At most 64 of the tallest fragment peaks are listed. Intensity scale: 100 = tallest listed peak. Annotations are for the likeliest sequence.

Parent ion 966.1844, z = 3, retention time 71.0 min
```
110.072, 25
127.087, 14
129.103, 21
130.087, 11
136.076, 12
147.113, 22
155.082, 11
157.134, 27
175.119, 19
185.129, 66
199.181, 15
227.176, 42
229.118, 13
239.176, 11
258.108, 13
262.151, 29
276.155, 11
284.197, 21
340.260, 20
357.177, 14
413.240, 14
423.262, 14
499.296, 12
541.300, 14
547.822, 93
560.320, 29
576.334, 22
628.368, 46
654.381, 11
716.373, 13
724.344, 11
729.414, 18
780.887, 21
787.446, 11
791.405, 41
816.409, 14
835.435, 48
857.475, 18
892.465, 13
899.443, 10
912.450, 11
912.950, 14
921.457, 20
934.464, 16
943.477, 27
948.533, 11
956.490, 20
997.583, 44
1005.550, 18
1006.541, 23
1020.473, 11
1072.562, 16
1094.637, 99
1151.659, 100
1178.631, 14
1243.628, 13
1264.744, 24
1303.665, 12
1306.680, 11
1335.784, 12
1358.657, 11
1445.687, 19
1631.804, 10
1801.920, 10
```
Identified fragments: 147.11 is y1 | 423.26 is y3 | 560.32 is y4 | 787.45 is y6 | 997.58 is y8 | 499.30 is y8^2 | 1094.64 is y9 | 547.82 is y9^2 | 1151.66 is y10 | 576.33 is y10^2 | 1264.74 is y11 | 1335.78 is y12 | 1306.68 is y23^2 | 185.13 is b2 | 284.20 is b3 | 413.24 is b4 | 541.30 is b5 | 654.38 is b6 | 1006.54 is b9 | 1303.67 is b12 | 716.37 is b13^2 | 780.89 is b14^2 | 1631.80 is b15 | 816.41 is b15^2 | 1801.92 is b17 | 129.10 is y1-18 | 130.09 is y1-17 | 157.13 is a2 | 127.09 is int GP-28 | 155.08 is int GP | 229.12 is int VE | 258.11 is int EQ | 357.18 is int VEQ | 110.07 is Imm-H | 136.08 is Imm-Y
Candidate peptides: {"LAVEQLQSHPEAQEALGPPLNIHYLK via the M+1 peak": "strong"}
PTMs: none | Formula: C131H207N35O39 | Calculated monoisotopic mass: 2894.5290 Da | Share of listed intensity explained: 61% | Bond coverage: 17 of 25 | Protein: Cytochrome c oxidase assembly factor 1 homolog (COA1, Q9GZY4) | Location: 49-74 | Species: Homo sapiens | Measured neutral mass: 2895.531 Da (M+1 peak) | Residues the ladder does not order: L1-A2, Q7-H9, P10-A12, P19-L20, N21-I22, Y24-L25

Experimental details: This one is from Homo sapiens. Cleaved with trypsin. Fragmented by HCD.